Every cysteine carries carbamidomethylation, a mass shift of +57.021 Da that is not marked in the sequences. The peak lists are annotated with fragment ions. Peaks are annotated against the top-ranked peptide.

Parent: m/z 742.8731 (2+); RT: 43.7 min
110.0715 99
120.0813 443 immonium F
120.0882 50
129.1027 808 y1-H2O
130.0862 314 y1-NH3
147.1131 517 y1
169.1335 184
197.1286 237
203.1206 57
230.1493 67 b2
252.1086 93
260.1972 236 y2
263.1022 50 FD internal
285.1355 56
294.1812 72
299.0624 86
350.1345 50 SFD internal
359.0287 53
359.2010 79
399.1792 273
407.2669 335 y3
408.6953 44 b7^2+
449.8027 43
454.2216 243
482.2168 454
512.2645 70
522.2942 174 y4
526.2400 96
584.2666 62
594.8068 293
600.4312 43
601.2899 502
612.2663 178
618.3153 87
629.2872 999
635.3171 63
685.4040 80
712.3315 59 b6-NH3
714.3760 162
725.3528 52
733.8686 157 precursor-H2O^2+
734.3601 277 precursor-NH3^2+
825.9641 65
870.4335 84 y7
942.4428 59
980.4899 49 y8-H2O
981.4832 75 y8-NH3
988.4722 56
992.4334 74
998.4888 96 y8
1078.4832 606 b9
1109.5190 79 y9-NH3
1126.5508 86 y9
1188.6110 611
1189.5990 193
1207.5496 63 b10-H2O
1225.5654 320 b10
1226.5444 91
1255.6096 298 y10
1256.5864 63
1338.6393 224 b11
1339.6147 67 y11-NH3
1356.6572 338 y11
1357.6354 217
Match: KTEQQNSFDFLK
Match probability: 99%
Competing matches: none found
Molecular formula: C66H101N17O22 | Explained intensity: 49% | Protein's organism: Homo sapiens | Observed mass: 1483.732 Da

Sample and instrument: Source species: Homo sapiens. Fragmentation: HCD.